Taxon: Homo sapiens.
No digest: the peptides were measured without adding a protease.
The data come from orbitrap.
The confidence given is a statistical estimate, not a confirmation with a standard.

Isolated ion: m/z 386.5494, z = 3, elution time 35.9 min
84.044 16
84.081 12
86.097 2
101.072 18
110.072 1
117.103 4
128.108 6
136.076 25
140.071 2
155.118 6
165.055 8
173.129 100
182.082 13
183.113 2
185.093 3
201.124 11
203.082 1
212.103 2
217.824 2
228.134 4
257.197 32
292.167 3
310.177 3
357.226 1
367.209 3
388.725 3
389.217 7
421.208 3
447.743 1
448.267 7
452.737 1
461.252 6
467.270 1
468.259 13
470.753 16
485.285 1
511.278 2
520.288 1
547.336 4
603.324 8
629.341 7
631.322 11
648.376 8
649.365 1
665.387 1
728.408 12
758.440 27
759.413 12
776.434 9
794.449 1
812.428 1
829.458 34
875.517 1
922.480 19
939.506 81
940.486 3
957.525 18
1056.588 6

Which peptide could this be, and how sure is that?
TVQTVRYKY
Match confidence: confident, 99%

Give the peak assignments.
a2 (173.129), y7-H2O (939.506), y6 (829.458), Imm-Y (136.076), y7 (957.525), Imm-Q (101.072), y7-NH3(2+) (470.753), Imm-Q-NH3 (84.044), y1 (182.082), y5 (728.408), Imm-K-NH3 (84.081), b2 (201.124), internal-RYK (448.267), y4 (629.341), y8 (1056.588), internal-VQ (228.134), internal-VRYK (547.336), y2-H2O (292.167), y2 (310.177), y7-NH3 (940.486), b2-H2O (183.113), internal-QTVR (485.285), y6-NH3 (812.428), y8-NH3(2+) (520.288), internal-TVR (357.226)

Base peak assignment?
The ion observed at m/z 173.129 is a2. It represents the first 2 residues (TV), charge 1+, minus CO.

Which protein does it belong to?
Spartin (SPART, Q8N0X7), residues 571 to 579.

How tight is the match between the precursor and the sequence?
The mass error is +2.0 ppm, as the calculated m/z is 386.5486.